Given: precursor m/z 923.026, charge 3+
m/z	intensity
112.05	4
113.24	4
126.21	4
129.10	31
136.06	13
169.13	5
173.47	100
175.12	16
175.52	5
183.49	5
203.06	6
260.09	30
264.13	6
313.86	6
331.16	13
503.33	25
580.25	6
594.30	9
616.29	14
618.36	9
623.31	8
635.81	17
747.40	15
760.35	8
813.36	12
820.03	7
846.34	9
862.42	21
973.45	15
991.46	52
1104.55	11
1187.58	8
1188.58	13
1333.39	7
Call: SDGVKES[+79.9663]S[+79.9663]ES[+79.9663]TNTTIEDEDTKVR (confidence 0.10) or SDGVKESS[+79.9663]ES[+79.9663]TNTT[+79.9663]IEDEDTKVR (confidence 0.05) or SDGVKES[+79.9663]SES[+79.9663]TNTT[+79.9663]IEDEDTKVR (confidence 0.05) or SDGVKES[+79.9663]S[+79.9663]ESTNTT[+79.9663]IEDEDTKVR (confidence 0.05)
Assigned peaks for the leading candidate: 175.12 -> y1 +R, 503.33 -> y4 +TKV, 618.36 -> y5 +D, 747.40 -> y6 +E, 862.42 -> y7 +D, 991.46 -> y8 +E, 1104.55 -> y9 +I, 203.06 -> b2 +SD, 260.09 -> b3 +G, 616.29 -> b6 +VKE, 973.45 -> y8-H2O, 1187.58 -> y10-H2O, 1188.58 -> y10-NH3, 594.30 -> y10-H2O++

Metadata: The biological material was derived from Homo sapiens. The sample: material: brain, frontal cortex; hemisphere: left; extract: TiO2 phosphopeptide enrichment. The proteins were cleaved with trypsin. Precursors were fragmented using HCD; instrument: Orbitrap Fusion.